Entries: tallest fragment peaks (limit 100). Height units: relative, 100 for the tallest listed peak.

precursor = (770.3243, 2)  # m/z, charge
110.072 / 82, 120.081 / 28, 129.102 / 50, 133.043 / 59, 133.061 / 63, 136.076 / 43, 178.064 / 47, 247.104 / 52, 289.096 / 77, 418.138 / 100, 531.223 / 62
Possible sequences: {"C[+57.0215]QEILSVDC[+57.0215]STNN": "highly likely, 90%"}
Modified residues: carbamidomethylation on C1 and carbamidomethylation on C9; Mass error: -0.0 ppm; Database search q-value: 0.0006; From protein: Clusterin (CLU, Q29482); Species: Equus caballus; Peptide ends: one end was not made by the enzyme; Residues whose order the peaks leave open: C1-Q2, L5-T11
Identified fragments: a1 at 133.043, y1 at 133.061, y2 at 247.104, b2 at 289.096, b3 at 418.138, b4 at 531.223

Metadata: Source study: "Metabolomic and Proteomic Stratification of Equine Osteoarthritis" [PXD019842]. The origin of the sample is Equus caballus. Recorded for this sample: material: synovial fluid; extract: ProteoMiner depleted. Digestion: trypsin. Instrument | Q Exactive.